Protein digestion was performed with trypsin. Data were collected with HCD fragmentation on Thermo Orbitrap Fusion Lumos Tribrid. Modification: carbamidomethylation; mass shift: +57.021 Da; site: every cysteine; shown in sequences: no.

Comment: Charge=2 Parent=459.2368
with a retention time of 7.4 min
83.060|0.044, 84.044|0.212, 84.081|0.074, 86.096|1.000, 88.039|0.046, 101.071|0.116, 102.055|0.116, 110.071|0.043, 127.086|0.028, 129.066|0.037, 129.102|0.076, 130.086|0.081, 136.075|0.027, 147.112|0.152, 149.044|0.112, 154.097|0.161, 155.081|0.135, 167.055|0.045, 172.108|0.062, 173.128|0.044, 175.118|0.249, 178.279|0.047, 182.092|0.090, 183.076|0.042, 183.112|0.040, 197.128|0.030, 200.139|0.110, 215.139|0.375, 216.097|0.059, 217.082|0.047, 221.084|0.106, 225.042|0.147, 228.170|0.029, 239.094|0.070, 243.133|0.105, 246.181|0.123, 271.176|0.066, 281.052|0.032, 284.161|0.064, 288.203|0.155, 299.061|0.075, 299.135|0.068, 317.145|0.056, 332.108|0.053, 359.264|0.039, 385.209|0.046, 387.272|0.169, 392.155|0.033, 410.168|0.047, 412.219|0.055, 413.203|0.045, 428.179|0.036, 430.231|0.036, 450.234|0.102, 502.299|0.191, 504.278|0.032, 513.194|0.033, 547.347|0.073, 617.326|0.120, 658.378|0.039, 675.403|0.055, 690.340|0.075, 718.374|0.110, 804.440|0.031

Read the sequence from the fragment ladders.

The precursor ion (m/z 459.2368, charge 2+) has a neutral mass of 916.459 Da.

y series, reading in from the C-terminus, initial value water plus a proton (19.018):
y1 175.118: +156.100 = R
y2 288.203: +113.085 = L/I
y3 387.272: +99.069 = V
y4 502.299: +115.027 = D
y5 617.326: +115.027 = D
y6 718.374: +101.048 = T
The gap from the last y ion to the whole peptide (MH+) is 199.09, which corresponds to a gap that fits A + Q (order open)

From these steps alone: [gap 199.09]TDDVLR. L is written for L/I.

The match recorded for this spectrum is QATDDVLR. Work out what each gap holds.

Gap 199.09 -> QA (199.096)
The peptide's calculated mass is 916.461 Da.

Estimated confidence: high, 99%
Assigned peaks: Imm-Q-NH3 = 84.044 | Imm-L/I = 86.096 | Imm-D = 88.039 | a1 = 101.071 | a2 = 172.108 | y1 = 175.118 | b2-H2O = 182.092 | b2-NH3 = 183.076 | internal TD = 217.082 | y2-NH3 = 271.176 | y2 = 288.203 | internal TDD = 332.108 | y3 = 387.272 | precursor-H2O++ = 450.234 | y4 = 502.299 | b5-H2O = 513.194 | y5 = 617.326 | y6 = 718.374